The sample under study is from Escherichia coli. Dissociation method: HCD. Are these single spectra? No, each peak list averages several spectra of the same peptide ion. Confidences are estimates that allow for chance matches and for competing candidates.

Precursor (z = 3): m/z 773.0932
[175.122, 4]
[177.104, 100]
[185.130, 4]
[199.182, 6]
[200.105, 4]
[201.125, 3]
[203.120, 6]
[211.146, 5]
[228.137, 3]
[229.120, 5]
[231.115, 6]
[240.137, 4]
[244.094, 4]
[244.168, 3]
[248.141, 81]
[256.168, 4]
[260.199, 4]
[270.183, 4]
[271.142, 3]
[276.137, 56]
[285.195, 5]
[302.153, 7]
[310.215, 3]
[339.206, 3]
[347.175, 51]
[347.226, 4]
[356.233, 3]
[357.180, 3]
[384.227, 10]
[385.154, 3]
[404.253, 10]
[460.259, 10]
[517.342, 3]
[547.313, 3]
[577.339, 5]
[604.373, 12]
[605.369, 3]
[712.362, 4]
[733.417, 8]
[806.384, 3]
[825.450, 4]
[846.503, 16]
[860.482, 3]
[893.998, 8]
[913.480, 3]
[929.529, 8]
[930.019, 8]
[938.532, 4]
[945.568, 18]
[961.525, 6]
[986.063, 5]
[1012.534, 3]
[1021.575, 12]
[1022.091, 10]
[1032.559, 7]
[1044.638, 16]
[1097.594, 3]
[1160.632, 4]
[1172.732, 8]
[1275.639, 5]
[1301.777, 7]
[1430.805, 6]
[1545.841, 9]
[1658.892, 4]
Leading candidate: (+57.02)-FAALAGAIDEEKVVLESLGSIK - 0.99
Elemental formula: C104H173N25O34; Calculated monoisotopic mass: 2316.2577 Da; Bonds covered: 17 of 21; Stretches of unproven order: F1-A2, G6-I8, I21-K22
Assignments: a1 (177.104); a2 (248.141); b2 (276.137); b3 (347.175); y9 (945.568); y10 (1044.638); y8 (846.503); y20²⁺ (1021.575); y6 (604.373); b4 (460.259); y20²⁺ M+1 (1022.091); y4 (404.253); y14 (1545.841); y18²⁺ M+1 (930.019); y18²⁺ (929.529); y17²⁺ (893.998); y11 (1172.732); y7 (733.417); y12 (1301.777); y13 (1430.805); int ID (229.120); int AL (185.130); y3 (347.226); y2 (260.199); int AAL (256.168); int AGA (200.105); int GAID (357.180); int SL (201.125); y5 (517.342); y6 M+1 (605.369)